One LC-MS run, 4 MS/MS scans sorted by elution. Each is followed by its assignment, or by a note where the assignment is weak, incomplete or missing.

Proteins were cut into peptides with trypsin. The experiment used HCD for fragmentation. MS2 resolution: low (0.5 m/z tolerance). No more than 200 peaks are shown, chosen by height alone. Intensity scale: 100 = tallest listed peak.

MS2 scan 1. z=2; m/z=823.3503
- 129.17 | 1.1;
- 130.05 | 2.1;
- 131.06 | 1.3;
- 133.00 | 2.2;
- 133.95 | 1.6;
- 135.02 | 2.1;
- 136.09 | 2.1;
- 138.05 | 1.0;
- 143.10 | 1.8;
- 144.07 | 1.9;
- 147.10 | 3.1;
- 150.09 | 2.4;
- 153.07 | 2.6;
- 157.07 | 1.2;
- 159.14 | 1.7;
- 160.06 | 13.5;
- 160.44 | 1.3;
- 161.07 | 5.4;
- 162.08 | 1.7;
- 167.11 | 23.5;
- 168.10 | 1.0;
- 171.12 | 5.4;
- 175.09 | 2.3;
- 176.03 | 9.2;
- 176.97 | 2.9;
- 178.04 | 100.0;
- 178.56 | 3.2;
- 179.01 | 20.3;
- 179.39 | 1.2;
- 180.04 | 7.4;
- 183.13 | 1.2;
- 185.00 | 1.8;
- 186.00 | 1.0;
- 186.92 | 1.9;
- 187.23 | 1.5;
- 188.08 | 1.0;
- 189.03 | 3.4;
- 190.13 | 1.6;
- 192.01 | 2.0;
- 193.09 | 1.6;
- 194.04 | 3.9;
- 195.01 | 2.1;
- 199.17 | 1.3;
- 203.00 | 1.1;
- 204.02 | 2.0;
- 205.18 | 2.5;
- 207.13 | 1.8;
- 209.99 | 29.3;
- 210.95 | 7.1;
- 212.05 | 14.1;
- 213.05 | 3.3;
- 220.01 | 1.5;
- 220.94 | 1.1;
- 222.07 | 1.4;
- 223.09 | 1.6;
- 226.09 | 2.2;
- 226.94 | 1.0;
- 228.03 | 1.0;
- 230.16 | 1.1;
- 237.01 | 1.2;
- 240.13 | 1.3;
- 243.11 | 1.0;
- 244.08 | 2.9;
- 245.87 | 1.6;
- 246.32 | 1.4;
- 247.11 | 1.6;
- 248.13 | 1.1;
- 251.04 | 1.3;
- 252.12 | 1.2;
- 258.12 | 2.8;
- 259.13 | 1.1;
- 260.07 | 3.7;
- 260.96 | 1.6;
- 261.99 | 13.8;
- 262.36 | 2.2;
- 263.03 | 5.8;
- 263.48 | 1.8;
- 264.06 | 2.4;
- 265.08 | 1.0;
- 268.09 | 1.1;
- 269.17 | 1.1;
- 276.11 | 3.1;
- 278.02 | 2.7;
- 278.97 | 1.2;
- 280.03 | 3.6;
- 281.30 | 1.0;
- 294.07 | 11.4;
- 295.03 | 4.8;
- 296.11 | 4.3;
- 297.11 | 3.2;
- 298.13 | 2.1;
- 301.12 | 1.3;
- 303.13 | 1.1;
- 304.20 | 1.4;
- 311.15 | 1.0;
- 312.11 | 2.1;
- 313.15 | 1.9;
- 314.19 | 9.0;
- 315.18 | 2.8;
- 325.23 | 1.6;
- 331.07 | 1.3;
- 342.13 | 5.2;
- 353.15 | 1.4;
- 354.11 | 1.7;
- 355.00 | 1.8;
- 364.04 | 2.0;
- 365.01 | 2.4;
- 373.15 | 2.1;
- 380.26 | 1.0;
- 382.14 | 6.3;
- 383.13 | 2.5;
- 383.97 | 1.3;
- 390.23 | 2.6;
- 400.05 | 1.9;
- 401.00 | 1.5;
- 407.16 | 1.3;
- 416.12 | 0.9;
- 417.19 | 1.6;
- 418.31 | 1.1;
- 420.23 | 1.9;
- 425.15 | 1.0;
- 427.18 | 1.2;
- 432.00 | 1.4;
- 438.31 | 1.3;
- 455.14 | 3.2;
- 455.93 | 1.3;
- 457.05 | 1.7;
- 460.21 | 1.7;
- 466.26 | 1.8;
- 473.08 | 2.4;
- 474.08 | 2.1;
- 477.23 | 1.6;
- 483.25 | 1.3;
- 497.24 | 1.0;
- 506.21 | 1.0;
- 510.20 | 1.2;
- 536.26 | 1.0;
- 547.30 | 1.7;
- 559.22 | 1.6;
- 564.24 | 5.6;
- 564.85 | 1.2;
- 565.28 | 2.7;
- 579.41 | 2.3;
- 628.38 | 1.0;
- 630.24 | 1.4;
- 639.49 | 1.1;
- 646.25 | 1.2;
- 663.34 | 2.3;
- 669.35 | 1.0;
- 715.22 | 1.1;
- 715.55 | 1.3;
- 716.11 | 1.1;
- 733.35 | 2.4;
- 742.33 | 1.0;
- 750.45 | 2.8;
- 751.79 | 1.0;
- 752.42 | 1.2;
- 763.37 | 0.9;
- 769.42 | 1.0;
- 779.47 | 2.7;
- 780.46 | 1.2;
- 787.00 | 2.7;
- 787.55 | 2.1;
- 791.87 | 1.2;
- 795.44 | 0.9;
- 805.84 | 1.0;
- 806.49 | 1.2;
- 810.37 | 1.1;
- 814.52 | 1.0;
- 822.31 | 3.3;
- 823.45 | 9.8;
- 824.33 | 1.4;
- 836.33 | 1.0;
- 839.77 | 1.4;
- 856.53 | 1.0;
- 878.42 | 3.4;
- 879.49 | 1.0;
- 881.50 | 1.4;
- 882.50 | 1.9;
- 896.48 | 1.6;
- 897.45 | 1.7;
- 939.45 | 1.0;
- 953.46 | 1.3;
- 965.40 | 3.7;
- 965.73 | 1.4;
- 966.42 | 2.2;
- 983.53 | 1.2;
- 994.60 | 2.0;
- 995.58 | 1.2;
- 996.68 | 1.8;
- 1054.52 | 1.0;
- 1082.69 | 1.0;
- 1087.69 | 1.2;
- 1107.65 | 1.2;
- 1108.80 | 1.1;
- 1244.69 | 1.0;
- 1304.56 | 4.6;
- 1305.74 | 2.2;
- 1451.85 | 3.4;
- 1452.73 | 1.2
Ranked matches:
  [+57.0215]-HFGC[+57.0215]SSYSVSSNEK, probability 30%
  H[+57.0215]FGC[+57.0215]SSYSVSSNEK, probability 5%
  none of these, probability 65%
The peaks do not settle the modification site.
Measured neutral mass: 1644.686 Da
Explained peaks under the best match:
- 130.05: y1-NH3
- 147.10: y1
- 167.11: a1
- 258.12: y2-H2O
- 276.11: y2
- 314.19: a2
- 342.13: b2
- 373.15: y3-NH3
- 390.23: y3
- 564.24: y5
- 663.34: y6
- 878.42: b7-H2O
- 879.49: b7-H2O isotope
- 965.40: b8-H2O
- 1304.56: y12
- 1305.74: y12 isotope

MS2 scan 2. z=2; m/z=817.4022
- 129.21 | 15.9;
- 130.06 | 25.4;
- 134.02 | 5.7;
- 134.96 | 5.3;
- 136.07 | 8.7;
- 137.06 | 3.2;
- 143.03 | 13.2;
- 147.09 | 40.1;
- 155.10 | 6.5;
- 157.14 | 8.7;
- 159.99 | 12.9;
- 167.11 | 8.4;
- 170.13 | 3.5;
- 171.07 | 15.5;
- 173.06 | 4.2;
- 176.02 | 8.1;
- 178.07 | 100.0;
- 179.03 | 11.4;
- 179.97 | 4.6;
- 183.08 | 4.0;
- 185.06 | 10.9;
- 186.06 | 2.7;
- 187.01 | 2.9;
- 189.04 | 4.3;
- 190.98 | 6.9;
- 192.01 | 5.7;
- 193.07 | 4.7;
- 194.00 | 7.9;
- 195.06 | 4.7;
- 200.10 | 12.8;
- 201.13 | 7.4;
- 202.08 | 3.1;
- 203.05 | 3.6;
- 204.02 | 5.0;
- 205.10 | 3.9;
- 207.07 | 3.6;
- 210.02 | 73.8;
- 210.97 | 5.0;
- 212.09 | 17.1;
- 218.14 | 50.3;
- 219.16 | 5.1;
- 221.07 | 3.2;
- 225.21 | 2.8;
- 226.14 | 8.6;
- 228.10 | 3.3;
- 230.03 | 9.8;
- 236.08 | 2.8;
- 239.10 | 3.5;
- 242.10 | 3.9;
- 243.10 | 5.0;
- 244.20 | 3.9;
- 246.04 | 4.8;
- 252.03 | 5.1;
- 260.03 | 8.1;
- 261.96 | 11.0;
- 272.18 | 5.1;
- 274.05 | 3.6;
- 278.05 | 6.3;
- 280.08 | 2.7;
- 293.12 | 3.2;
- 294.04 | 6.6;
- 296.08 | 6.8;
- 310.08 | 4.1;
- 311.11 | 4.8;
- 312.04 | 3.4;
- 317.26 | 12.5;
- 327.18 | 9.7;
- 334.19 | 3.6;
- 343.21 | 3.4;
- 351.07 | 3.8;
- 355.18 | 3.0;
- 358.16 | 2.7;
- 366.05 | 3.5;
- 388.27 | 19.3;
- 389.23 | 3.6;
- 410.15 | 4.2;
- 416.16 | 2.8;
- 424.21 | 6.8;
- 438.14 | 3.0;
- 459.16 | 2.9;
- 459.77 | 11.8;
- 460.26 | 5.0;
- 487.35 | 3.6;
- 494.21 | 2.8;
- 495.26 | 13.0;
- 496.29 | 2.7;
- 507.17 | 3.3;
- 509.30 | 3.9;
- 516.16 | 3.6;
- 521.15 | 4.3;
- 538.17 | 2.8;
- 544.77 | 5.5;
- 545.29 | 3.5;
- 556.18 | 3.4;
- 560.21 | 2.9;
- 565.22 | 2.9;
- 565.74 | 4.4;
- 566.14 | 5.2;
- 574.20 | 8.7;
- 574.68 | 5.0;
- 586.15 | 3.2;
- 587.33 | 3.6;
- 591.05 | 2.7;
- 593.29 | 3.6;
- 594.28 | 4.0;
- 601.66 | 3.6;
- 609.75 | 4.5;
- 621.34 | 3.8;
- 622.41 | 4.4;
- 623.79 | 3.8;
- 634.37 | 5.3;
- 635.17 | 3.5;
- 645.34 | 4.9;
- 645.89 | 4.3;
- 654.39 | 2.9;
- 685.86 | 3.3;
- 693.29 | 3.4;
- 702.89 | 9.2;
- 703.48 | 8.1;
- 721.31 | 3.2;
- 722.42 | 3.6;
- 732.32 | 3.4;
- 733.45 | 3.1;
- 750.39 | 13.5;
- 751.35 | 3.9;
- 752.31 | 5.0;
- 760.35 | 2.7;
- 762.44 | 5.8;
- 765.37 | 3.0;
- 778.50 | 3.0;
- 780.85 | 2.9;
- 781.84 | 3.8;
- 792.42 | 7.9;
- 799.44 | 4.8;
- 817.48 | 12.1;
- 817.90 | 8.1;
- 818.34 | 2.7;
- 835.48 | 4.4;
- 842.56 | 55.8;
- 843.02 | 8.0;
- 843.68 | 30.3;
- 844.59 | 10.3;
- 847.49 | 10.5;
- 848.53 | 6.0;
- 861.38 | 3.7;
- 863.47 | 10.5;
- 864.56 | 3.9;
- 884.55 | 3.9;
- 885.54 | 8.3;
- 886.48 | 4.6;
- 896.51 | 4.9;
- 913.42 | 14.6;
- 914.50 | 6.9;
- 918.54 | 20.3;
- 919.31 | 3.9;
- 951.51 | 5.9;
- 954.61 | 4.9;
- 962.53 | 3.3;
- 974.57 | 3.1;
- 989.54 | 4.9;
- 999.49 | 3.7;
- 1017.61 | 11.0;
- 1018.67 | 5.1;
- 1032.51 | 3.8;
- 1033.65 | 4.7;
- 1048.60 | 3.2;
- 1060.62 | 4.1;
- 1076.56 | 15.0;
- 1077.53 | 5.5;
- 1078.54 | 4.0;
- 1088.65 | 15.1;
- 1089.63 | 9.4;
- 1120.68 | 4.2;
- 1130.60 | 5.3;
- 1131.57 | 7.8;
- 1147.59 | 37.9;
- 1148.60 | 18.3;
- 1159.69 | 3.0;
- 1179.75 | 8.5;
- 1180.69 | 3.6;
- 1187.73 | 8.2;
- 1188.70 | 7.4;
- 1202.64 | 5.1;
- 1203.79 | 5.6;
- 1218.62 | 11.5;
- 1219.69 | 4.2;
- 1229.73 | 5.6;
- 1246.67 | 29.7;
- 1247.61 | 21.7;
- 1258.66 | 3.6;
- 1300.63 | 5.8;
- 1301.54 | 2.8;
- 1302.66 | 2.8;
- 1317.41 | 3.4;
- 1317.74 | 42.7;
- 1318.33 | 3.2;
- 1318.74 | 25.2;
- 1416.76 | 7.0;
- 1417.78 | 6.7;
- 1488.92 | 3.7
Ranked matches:
  DNPQTH[+57.0215]YYAVAVAK, probability 70%
  none of these, probability 30%
Measured neutral mass: 1632.790 Da
Explained peaks:
- 129.21: y1-H2O
- 130.06: y1-NH3
- 136.07: Y immonium
- 147.09: y1
- 200.10: y2-H2O
- 212.09: b2-H2O
- 218.14: y2
- 230.03: b2
- 310.08: b3-NH3
- 317.26: y3
- 327.18: b3
- 388.27: y4
- 389.23: y4 isotope
- 438.14: b4-NH3
- 487.35: y5
- 702.89: y12^2
- 722.42: a6
- 732.32: b6-H2O
- 750.39: b6
- 751.35: b6 isotope
- 884.55: y8
- 913.42: b7
- 914.50: b7 isotope
- 1076.56: b8
- 1077.53: b8 isotope
- 1147.59: b9
- 1148.60: b9 isotope
- 1179.75: y10
- 1180.69: y10 isotope
- 1218.62: a10
- 1246.67: b10
- 1247.61: b10 isotope
- 1300.63: b11-NH3
- 1301.54: b11-NH3 isotope
- 1317.74: b11
- 1416.76: b12
- 1417.78: b12 isotope

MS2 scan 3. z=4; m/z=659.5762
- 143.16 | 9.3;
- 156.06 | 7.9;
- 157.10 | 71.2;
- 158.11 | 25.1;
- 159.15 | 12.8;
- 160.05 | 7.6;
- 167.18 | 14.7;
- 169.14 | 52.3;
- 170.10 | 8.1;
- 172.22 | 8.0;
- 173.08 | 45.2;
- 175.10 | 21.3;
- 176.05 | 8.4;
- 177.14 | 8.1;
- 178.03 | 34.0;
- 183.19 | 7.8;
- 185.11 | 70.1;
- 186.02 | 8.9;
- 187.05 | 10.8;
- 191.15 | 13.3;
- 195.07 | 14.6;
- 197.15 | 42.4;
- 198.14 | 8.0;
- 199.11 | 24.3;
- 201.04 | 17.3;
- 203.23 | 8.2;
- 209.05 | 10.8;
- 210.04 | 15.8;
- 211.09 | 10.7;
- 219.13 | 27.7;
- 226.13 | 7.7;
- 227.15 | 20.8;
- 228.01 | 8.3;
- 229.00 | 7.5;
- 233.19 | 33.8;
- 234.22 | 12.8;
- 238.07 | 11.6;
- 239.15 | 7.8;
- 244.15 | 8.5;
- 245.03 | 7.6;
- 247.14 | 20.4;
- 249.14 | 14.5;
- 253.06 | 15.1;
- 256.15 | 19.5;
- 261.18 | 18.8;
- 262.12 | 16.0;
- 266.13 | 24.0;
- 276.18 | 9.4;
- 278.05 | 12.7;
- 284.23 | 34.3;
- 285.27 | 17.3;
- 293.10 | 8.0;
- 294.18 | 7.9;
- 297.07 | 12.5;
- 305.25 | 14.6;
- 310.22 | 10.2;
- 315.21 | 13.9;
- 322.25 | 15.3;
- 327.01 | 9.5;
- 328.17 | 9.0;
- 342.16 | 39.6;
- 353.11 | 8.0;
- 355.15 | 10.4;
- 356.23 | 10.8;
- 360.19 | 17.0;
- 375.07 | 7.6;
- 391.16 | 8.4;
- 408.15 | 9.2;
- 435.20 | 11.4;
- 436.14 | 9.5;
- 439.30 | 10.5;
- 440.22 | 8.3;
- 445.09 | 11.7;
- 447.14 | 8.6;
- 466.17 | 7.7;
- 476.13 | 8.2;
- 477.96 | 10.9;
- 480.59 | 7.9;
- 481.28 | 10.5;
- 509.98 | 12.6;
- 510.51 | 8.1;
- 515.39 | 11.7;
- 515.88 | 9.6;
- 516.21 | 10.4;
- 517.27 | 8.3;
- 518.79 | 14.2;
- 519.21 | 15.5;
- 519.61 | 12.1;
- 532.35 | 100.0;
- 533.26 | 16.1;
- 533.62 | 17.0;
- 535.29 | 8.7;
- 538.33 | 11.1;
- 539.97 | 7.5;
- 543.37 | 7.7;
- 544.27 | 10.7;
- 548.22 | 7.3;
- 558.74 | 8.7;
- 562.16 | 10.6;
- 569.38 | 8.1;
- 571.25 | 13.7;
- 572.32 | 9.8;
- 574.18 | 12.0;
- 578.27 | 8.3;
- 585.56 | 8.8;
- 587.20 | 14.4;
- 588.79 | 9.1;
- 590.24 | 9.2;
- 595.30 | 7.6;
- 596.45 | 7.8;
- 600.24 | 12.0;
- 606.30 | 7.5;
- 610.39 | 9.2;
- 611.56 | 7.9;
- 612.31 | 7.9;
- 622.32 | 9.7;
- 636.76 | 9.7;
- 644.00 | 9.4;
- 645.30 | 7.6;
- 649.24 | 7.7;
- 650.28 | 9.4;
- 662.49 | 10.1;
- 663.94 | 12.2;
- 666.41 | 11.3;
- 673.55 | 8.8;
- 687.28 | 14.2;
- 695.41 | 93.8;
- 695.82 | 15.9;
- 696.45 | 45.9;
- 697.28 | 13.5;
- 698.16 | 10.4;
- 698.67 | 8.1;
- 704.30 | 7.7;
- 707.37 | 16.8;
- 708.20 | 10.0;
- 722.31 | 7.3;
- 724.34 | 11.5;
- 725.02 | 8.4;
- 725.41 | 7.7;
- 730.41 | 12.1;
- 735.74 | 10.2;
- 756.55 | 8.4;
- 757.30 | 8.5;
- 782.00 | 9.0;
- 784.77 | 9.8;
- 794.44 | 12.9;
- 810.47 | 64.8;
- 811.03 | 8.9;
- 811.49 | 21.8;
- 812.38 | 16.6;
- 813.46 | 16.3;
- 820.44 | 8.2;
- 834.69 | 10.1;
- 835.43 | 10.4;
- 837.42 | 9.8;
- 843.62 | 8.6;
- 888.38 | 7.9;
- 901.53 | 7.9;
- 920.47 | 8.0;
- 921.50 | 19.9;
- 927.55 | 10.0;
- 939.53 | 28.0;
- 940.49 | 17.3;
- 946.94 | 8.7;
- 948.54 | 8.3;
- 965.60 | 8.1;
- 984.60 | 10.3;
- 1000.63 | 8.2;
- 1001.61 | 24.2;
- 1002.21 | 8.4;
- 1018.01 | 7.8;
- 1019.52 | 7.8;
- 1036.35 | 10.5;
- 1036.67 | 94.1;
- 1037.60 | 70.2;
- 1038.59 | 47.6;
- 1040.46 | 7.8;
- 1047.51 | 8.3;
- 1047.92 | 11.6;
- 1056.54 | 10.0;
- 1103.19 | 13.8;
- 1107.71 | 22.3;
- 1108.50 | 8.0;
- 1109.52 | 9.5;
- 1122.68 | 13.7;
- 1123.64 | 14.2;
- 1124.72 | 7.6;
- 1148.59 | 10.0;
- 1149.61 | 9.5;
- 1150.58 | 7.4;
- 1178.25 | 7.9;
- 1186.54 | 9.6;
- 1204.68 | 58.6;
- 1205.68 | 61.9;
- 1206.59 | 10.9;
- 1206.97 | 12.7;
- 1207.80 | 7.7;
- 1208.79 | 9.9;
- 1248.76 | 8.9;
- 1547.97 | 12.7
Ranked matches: not identified
Measured neutral mass: 2634.276 Da

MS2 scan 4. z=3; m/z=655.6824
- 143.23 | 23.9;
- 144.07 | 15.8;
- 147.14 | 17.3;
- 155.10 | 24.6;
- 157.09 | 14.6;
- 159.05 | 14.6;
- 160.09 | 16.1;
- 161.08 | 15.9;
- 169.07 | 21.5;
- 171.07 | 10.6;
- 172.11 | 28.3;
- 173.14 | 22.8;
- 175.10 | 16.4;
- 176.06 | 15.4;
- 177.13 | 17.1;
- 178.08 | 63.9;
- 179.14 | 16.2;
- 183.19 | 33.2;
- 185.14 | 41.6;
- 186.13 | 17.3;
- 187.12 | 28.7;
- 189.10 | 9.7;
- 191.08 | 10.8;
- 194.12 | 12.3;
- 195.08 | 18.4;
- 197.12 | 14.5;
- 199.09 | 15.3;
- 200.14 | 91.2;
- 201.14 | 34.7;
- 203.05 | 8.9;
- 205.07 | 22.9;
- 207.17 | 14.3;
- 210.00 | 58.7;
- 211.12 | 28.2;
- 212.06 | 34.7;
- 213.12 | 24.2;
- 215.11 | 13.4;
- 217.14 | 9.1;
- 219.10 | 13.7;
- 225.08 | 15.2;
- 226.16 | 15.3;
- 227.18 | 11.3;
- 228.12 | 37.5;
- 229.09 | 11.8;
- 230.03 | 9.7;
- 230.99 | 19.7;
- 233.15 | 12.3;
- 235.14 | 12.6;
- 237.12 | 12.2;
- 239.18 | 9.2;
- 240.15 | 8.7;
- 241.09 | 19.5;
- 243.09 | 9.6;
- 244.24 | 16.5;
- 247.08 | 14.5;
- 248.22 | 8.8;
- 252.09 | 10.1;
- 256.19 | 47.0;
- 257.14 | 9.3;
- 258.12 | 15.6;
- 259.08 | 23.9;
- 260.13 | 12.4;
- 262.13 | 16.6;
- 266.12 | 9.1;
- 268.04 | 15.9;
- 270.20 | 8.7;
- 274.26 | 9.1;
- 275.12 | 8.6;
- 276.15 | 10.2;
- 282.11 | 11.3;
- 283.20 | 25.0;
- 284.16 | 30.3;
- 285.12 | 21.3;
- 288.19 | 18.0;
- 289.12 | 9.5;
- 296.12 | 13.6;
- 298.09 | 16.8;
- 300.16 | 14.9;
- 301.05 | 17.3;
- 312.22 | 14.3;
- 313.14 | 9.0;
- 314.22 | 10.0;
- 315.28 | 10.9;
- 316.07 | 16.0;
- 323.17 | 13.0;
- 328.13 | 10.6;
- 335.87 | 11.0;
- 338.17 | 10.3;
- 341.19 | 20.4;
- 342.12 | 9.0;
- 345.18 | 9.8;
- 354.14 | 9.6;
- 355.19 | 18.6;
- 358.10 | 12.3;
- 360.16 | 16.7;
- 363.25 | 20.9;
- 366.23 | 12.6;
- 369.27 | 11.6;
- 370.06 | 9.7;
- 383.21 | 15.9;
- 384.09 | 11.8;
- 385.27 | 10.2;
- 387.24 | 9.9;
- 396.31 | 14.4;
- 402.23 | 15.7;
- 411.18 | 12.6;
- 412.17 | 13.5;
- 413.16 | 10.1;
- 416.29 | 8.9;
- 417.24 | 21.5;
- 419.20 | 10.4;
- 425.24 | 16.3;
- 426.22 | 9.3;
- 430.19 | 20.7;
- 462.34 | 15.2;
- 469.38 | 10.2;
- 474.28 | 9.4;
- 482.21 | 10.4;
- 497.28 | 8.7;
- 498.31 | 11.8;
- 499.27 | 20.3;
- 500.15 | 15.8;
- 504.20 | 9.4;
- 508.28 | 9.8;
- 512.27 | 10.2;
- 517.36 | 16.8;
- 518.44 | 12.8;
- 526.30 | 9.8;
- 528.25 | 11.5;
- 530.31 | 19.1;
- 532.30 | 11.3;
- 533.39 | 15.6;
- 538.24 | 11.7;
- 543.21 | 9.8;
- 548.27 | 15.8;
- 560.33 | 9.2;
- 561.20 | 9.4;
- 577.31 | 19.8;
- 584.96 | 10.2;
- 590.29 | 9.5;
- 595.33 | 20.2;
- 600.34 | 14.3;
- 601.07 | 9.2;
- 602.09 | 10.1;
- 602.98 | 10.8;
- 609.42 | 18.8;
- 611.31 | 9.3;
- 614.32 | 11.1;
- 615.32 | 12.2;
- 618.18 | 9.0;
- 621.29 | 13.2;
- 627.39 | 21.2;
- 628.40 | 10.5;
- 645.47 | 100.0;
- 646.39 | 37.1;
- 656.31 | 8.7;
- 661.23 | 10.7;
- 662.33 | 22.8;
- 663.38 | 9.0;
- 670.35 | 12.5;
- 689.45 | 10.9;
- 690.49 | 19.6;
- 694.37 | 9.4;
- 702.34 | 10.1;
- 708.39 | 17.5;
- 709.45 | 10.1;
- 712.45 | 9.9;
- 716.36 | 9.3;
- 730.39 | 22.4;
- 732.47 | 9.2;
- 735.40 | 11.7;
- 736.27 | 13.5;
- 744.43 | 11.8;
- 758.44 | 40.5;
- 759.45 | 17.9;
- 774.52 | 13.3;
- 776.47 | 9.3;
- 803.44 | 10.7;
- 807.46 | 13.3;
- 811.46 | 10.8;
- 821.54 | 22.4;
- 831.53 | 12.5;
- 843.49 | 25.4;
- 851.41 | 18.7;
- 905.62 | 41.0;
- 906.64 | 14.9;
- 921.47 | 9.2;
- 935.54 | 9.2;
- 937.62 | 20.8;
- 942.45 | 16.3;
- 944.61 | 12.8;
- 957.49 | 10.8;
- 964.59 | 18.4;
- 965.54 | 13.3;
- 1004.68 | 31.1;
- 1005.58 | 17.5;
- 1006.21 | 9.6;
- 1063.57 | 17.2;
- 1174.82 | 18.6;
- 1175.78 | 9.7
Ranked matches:
  NLGFTEEGIVFLPK[+57.0215]TDK, probability 70%
  none of these, probability 30%
Measured neutral mass: 1964.025 Da
Explained peaks:
- 147.14: y1
- 200.14: a2
- 228.12: b2
- 262.13: y2
- 363.25: y3
- 533.39: b5
- 645.47: y5
- 646.39: y5 isotope
- 662.33: b6
- 663.38: b6 isotope
- 758.44: y6
- 759.45: y6 isotope
- 905.62: y7
- 906.64: y7 isotope
- 1004.68: y8
- 1005.58: y8 isotope
- 1174.82: y10
- 1175.78: y10 isotope